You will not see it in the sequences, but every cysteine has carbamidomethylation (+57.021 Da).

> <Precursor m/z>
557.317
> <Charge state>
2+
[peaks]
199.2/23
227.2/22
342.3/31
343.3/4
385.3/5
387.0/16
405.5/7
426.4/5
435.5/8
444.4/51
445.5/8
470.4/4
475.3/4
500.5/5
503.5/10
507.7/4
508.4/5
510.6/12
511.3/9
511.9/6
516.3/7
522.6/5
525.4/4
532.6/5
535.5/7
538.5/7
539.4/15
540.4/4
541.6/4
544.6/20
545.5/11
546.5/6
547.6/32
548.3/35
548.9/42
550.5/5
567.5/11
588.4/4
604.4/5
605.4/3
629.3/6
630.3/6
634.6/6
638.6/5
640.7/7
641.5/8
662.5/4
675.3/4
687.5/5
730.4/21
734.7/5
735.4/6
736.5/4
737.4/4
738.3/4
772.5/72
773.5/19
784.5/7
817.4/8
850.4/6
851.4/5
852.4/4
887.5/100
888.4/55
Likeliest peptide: LIDPATNTLR, firm, 99%
PTMs: none; Monoisotopic mass: 1112.6190 Da; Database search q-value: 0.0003; Neutral mass: 1112.619 Da
Annotation:
503.5,y4
604.4,y5 +T
772.5,y7 +PA
387.0,y7^2
887.5,y8 +D
444.4,y8^2
227.2,b2 +LI
342.3,b3 +D
435.5,y8-H2O^2
199.2,a2
548.3,p-H2O^2
773.5,y7 isotope
888.4,y8 isotope

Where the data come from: The sample material stems from Magallana gigas. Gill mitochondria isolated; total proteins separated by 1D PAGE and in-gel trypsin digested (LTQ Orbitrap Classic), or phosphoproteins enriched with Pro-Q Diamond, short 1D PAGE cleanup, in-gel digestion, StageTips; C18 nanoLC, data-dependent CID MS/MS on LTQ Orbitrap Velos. Recorded for this sample: material: gill mitochondria; extract: phosphoprotein-enriched mitochondrial proteins. Proteolysis was carried out with trypsin. Fragment tolerance: 0.5 m/z.